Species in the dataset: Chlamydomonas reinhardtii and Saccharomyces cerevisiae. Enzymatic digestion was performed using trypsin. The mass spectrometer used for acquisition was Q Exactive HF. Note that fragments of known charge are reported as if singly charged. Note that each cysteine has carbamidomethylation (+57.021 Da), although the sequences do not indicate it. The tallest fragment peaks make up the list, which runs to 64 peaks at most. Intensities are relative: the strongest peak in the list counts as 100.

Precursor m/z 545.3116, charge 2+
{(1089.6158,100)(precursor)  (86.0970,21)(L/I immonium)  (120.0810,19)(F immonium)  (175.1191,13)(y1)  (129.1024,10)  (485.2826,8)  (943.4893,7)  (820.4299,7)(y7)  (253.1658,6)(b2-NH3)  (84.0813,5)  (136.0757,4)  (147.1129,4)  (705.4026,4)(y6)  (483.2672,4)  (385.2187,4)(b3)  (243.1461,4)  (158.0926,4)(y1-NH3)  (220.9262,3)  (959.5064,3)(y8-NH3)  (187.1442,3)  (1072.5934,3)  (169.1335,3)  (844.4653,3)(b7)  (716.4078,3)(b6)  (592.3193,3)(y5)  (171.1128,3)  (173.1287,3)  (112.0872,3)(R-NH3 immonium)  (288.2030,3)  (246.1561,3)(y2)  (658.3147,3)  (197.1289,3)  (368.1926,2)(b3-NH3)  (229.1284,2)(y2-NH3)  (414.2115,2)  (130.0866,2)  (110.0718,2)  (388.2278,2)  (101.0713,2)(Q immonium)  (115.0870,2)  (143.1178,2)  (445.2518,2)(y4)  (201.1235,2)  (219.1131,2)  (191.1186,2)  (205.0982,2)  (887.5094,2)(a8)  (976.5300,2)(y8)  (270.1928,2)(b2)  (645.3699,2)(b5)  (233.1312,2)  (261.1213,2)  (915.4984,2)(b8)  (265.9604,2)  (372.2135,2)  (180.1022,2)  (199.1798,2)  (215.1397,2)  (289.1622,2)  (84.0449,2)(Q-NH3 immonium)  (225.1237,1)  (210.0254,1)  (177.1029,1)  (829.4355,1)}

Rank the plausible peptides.
IRDLFAQAR, probability 0.99